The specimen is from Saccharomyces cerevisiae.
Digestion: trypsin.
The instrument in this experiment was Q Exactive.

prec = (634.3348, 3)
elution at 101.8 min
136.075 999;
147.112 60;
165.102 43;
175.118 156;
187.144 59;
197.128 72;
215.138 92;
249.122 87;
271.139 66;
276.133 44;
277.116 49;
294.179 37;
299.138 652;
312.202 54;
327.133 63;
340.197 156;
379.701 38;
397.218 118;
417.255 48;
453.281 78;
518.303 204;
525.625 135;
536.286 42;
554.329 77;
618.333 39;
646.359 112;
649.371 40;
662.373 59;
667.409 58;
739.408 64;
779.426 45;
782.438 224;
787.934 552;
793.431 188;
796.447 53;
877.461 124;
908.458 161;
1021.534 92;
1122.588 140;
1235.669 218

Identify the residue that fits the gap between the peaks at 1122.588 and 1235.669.
Taking the difference yields 113.081, in agreement with leucine or isoleucine (L/I), residue mass 113.084.

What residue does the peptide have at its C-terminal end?
R (arginine).

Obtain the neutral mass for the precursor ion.
Subtract 1.00728 from the m/z and multiply the result by 3: 1899.983 Da.

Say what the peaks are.
y1 = 175.118, y3 = 417.255, y4 = 518.303, y5 = 646.359, y6 = 793.431, y6^2 = 397.218, y7 = 908.458, y8 = 1021.534, y9 = 1122.588, y10 = 1235.669, y10^2 = 618.333, y11^2 = 739.408, y12^2 = 787.934, y12^3 = 525.625, b2 = 327.133, y12-NH3^2 = 779.426, a2 = 299.138, int LT-CO = 187.144, int LT-H2O = 197.128, int LT = 215.138, int FQ = 276.133, int PK(gg)-CO = 312.202, int PK(gg) = 340.197, int PK(gg)L = 453.281, int PK(gg)LT = 554.329, int PK(gg)LTL = 667.409, int PK(gg)LTLD = 782.438, imm. Y = 136.075

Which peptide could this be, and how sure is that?
- YYPK(gg)LTLDFQTNKR	very likely